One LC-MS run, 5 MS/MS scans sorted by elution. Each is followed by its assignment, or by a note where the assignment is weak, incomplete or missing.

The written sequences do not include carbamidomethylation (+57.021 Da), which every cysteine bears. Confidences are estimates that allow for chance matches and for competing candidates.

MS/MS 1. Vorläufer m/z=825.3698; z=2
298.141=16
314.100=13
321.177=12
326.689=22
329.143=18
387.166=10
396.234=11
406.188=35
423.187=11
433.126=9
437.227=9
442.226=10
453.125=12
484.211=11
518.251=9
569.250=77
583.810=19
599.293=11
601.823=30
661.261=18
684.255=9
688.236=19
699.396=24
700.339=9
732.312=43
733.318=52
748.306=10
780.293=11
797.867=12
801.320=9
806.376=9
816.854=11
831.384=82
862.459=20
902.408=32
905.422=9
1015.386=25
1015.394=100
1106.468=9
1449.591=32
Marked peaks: 406.188 (y3 +CAR), 569.250 (y4 +Y), 732.312 (y5 +Y), 831.384 (y6 +V), 902.408 (y7 +A), 1449.591 (y12), 661.261 (b6), 748.306 (b7 +S), 801.320 (b8-H2O), 816.854 (p-NH3(2+))
Call: SLT(fo)SEDSAVYYCAR
Reliability: unlikely, 35%
Lower-ranked matches: SLTS(fo)EDSAVYYCAR [unlikely, 30%]; SLTSEDS(fo)AVYYCAR [unlikely, 15%]

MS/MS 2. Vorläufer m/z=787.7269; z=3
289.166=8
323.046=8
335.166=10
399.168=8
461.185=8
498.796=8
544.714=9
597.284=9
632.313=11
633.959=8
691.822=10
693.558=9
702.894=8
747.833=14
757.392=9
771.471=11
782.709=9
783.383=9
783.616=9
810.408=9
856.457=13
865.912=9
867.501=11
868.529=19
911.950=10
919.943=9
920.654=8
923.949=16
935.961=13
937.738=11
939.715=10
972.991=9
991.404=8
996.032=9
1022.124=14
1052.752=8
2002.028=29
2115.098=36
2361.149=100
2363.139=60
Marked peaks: 771.471 (y7), 868.529 (y8 +P), 498.796 (y9(2+) +Q), 972.991 (y18(2+)), 2002.028 (y19 +G), 2115.098 (y20 +L), 399.168 (b4-NH3)
Call: MNLGVGAYRDDN(deam)GQPVVLDAVR at M+1
Reliability: unlikely, 25%
Lower-ranked matches: MN(deam)LGVGAYRDDN(deam)GQPVVLDAVR [unlikely, 25%]

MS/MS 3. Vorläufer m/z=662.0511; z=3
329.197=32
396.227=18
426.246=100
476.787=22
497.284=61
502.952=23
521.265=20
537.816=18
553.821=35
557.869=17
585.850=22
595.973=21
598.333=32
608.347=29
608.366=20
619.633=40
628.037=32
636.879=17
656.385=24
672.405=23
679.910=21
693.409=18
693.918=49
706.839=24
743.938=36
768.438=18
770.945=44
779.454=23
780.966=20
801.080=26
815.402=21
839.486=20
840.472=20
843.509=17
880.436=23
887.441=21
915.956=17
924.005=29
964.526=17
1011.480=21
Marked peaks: 329.197 (y3 +PGR), 426.246 (y4 +P), 497.284 (y5 +A), 598.333 (y6 +T), 768.438 (y8 +GL), 839.486 (y9 +A), 476.787 (y10(2+) +I), 608.366 (b12(2+)), 636.879 (b13(2+) +G), 693.409 (b14(2+) +L), 743.938 (b15(2+) +T), 779.454 (b16(2+) +A), 770.945 (b16-NH3(2+))
Call: SGTKKPVVSFIAGLTAPPGR at M+1
Reliability: probable, 90%
Lower-ranked matches: -
Modified residues: none | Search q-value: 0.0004

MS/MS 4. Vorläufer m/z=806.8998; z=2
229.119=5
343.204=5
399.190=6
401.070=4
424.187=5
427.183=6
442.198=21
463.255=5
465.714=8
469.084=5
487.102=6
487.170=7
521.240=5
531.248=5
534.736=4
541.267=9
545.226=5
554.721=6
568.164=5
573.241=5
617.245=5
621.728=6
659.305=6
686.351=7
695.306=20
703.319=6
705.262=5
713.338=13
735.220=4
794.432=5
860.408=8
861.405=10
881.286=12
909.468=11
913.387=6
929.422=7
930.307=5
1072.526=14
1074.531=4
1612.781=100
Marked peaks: 463.255 (y5), 794.432 (y8 +FLA), 909.468 (y9 +D), 1072.526 (y10 +Y), 442.198 (b4), 541.267 (b5 +V), 424.187 (b4-H2O), 531.248 (b9-H2O(2+))
Call: SN(-nh3)KEVYDFLATAGSK
Reliability: unlikely, 35%
Lower-ranked matches: -

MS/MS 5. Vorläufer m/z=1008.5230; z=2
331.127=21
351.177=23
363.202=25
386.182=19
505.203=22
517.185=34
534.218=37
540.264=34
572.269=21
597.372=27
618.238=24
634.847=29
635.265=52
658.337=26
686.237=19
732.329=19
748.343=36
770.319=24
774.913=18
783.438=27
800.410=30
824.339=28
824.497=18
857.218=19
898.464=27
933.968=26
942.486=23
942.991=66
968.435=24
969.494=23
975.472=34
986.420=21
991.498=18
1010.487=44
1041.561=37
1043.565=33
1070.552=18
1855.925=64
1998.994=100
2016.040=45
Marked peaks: 534.218 (y5), 635.265 (y6 +T), 748.343 (y7 +L), 975.472 (y9 +LN), 800.410 (b7), 1041.561 (b9 +QI), 634.847 (b11(2+) +LN), 942.486 (b17(2+)), 517.185 (y5-NH3), 618.238 (y6-NH3), 1070.552 (y10-H2O), 540.264 (b5-H2O), 783.438 (b14-H2O(2+)), 898.464 (b16-NH3(2+)), 933.968 (b17-NH3(2+)), 331.127 (TDN internal)
Call: TIDDLKNQILNLTTDNAN
Reliability: probable, 90%
Lower-ranked matches: -
Modified residues: none | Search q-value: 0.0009 | Termini: one end was not made by the enzyme

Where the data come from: Organism(s): Chlamydomonas reinhardtii. Protein cleavage by trypsin. MS/MS acquired on Q Exactive.